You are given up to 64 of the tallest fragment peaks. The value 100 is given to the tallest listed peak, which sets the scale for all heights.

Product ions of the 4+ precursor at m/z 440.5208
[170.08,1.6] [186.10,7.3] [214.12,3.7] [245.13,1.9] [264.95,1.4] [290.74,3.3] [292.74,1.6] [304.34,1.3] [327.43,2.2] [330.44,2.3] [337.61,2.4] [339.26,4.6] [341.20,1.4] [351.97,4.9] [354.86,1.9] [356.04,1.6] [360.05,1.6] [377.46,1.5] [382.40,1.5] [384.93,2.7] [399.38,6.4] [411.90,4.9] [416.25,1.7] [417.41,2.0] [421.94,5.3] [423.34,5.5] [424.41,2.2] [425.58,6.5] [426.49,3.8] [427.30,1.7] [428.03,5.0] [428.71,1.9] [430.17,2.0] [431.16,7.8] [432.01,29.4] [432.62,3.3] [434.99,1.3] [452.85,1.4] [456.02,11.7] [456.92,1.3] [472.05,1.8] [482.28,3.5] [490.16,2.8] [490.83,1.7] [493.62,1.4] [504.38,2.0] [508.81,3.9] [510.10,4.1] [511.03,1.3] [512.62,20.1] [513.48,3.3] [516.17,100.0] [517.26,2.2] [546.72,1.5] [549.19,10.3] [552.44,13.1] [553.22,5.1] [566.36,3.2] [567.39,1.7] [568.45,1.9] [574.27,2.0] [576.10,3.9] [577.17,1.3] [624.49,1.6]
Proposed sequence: NVTHGVQIIAQLLKPK
Match probability: 0.80
Competing matches: something unlisted (confidence 0.20)
Annotation:
456.02	y8 2+
512.62	y9 2+
516.17	y14 3+
549.19	y15 3+
214.12	b2
186.10	a2

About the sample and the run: Source organism: Trypanosoma brucei brucei TREU927. Sample conditions: strain: TREU927; material: affinity-purified mitoribosomal small subunit assembly intermediate. Peptides were generated by digestion with trypsin. The experiment used LTQ Orbitrap Elite as its mass spectrometer. Fragment masses are of low resolution, good to about 0.5 m/z.